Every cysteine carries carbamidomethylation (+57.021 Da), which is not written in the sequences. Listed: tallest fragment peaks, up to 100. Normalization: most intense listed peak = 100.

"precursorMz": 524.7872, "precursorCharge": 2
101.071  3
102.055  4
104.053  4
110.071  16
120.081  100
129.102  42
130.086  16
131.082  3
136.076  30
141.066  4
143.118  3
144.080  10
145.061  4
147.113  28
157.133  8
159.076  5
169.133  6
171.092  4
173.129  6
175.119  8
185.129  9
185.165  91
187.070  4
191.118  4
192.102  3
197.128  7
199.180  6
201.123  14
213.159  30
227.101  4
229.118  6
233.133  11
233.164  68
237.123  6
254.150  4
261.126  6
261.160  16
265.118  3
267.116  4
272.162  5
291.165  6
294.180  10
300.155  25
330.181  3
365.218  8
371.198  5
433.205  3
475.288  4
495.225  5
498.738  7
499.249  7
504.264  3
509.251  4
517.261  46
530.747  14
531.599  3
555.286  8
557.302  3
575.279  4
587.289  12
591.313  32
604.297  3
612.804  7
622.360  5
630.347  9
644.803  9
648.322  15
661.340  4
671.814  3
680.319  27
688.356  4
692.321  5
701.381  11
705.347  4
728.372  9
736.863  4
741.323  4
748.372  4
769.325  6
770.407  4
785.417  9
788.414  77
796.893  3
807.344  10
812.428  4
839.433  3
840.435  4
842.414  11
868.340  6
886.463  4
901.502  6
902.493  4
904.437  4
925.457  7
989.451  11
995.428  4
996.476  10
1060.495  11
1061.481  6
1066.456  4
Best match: FLSALPEGSK (confidence 0.99)
Molecular formula: C48H77N11O15
Monoisotopic mass: 1047.5601 Da
Precursor error: -0.2 ppm
Intensity explained: 39%
Bond coverage: 7 of 9
Precursor neutral mass: 1047.560 Da
Peak annotations:
mz,ion
147.11,y1
291.17,y3
517.26,y5
630.35,y6
701.38,y7
788.41,y8
901.50,y9
261.16,b2
129.10,y1-H2O
130.09,y1-NH3
499.25,y5-H2O
770.41,y8-H2O
330.18,b3-H2O
233.16,a2
254.15,int. LSA-H2O
272.16,int. LSA
102.06,imm. E
120.08,imm. F
Further peaks fit a co-eluting peptide: VLADLAM(+15.99)NHPEAFK (3+, m/z 524.60): b2 213.16, y2 294.18, y3 365.22, y5 591.31, y6 728.37, y7 842.41, y8 989.45

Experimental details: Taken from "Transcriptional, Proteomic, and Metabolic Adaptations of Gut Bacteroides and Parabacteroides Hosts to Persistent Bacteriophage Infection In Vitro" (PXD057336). Proteins were proteolysed with trypsin. Data were collected with HCD fragmentation on Orbitrap Exploris 480.